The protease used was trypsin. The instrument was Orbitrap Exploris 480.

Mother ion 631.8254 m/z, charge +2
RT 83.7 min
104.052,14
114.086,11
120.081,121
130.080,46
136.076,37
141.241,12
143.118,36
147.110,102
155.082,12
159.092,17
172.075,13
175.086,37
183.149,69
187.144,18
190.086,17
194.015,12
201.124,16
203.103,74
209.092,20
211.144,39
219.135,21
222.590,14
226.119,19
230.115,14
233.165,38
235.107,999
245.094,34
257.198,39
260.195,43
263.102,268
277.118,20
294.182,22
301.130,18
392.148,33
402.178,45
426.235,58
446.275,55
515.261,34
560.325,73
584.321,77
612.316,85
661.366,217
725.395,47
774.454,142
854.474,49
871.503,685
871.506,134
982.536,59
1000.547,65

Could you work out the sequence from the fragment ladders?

Precursor: m/z 631.8254; charge: 2+; neutral mass: 1261.636 Da.

y series from the C-terminal end, starting value H2O + H+ (19.018):
y1 147.110: +128.092 = K
y2 260.195: +113.085 = L/I
y3 446.275: +186.080 = W
y4 560.325: +114.050 = N
y5 661.366: +101.041 = T
y6 774.454: +113.088 = L/I
y7 871.503: +97.049 = P
y8 1000.547: +129.044 = E
What remains between the final y ion and the whole peptide (MH+)? 262.10 = tentatively C(+45.99) + L/I, or D + F, or M + M, order unknown

Take a proton (1.007) as the start and read the b series from the N-terminus:
b2 263.102: +262.095 = tentatively C(+45.99) + L/I, or D + F, or M + M, order unknown
b3 392.148: +129.046 = E

These steps get as far as (262.095 Da)EPLTNWLK, leaving the gaps open. I and L are not distinguished.

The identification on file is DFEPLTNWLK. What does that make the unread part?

- DF: calculated 262.095, observed 262.095
Peptide mass: 1261.634 Da (calculated).

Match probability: 99%
Identified fragments: 120.081 = immonium F, 147.110 = y1, 159.092 = immonium W, 183.149 = int PL-CO, 211.144 = int PL, 235.107 = a2, 245.094 = b2-H2O, 260.195 = y2, 263.102 = b2, 277.118 = int FE, 301.130 = int NW, 392.148 = b3, 402.178 = int TNW, 426.235 = int PLTN, 446.275 = y3, 515.261 = int LTNW, 560.325 = y4, 612.316 = int PLTNW, 661.366 = y5, 725.395 = int PLTNWL, 774.454 = y6, 854.474 = y7-NH3, 871.503 = y7, 982.536 = y8-H2O, 1000.547 = y8